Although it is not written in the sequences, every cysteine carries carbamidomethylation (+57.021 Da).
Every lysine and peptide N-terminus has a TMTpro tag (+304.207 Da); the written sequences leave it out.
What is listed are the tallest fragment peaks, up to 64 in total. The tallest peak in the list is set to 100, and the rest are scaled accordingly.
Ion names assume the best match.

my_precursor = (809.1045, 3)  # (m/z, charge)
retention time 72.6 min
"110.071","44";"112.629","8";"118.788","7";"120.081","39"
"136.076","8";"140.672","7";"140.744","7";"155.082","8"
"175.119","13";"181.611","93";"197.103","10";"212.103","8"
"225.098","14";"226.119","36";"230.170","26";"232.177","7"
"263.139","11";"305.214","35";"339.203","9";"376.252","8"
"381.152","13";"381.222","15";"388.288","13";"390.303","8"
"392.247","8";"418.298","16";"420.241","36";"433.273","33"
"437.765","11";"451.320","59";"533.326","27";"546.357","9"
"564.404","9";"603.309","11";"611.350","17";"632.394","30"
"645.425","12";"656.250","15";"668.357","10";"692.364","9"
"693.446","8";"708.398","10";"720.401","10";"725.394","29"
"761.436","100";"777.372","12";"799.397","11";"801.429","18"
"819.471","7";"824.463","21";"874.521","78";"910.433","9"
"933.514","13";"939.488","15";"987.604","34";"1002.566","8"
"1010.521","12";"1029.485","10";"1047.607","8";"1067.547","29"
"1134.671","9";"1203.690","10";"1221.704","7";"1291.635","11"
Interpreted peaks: y1 +K = 451.320, y2 +C = 611.350, y3 +N = 725.394, y4 +V = 824.463, y5 +D = 939.488, y6 +A = 1010.521, y7 +G = 1067.547, y9 +SH = 1291.635, b1 +D = 420.241, b2 +I = 533.326, b3 +V = 632.394, b4 +E = 761.436, b5 +L = 874.521, b6 +L = 987.604, b7 +F = 1134.671, b8 +S = 1221.704, b10^2 +HG = 708.398, b12^2 +AD = 801.429, b8-H2O = 1203.690, a1 = 392.247, internal SH-CO = 197.103, internal SH = 225.098, internal HGAD = 381.152, imm. H = 110.071, imm. F = 120.081, whole tag = 305.214
Sequences that fit:
  DIVELLFSHGADVNCK - 99%
Modifications: only the fixed ones | Chemical formula: C95[13C]14H175N23[15N]4O32S | Calculated mass: 2424.2968 Da | Share of listed intensity explained: 58% | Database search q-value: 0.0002 | Protein's organism: Homo sapiens | Measured neutral mass: 2424.292 Da | Order not fixed by the main ion series: none

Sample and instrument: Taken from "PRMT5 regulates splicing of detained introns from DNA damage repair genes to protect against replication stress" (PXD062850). This one is from Homo sapiens. Recorded for this sample: material: Merkel cell carcinoma cells. The protease here was trypsin. Fragment spectra were generated by HCD and measured on Orbitrap Eclipse.